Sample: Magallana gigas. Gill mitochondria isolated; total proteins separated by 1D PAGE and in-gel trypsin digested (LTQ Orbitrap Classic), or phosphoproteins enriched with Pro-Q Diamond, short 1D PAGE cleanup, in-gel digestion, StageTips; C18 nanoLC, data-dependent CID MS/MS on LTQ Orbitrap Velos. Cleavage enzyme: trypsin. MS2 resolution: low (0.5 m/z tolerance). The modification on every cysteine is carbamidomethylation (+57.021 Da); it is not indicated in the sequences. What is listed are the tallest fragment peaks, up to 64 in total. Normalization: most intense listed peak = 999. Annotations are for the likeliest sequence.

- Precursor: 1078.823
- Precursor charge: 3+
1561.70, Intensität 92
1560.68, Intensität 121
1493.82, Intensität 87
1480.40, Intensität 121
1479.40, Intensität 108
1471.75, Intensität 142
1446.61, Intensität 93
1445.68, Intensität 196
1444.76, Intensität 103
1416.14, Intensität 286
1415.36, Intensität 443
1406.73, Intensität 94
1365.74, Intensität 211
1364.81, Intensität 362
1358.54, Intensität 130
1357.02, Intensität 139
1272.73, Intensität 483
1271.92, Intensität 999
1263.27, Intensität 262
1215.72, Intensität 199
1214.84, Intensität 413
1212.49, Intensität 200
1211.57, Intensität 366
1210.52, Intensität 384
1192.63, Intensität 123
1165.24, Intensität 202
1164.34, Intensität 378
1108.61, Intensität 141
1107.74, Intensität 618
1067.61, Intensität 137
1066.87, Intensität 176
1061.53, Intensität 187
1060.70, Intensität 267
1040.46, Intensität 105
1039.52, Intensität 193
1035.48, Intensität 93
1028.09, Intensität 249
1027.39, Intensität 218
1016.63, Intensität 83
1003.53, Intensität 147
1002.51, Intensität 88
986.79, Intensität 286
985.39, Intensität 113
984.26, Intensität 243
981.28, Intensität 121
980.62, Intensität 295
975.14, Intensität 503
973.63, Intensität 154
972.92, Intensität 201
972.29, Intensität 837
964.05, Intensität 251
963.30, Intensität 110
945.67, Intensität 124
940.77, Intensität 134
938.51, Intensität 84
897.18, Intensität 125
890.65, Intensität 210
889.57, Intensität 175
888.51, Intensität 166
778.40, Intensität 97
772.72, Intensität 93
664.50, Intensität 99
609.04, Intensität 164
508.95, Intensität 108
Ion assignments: 940.77 -> y17++; 1028.09 -> y19++ +SS; 1107.74 -> y20++ +C; 1164.34 -> y21++ +L; 1214.84 -> y22++ +T; 1271.92 -> y23++ +N; 1364.81 -> y24++ +W; 1415.36 -> y25++ +T; 1002.51 -> b8-H2O; 1003.53 -> b8-NH3; 889.57 -> y8 or b7-H2O
Proposed sequence: IYQTWNTLCSSSDCSDVSIKPSCVPDSK
Probability correct: 90%
Also possible: -
Modified residues: only the fixed ones; Formula: C135H212N36O50S3; Theoretical neutral mass: 3233.4315 Da; Intensity explained: 28%; Backbone bonds with an ion: 8 of 27; Protein's organism: Magallana gigas; Measured neutral mass: 3233.447 Da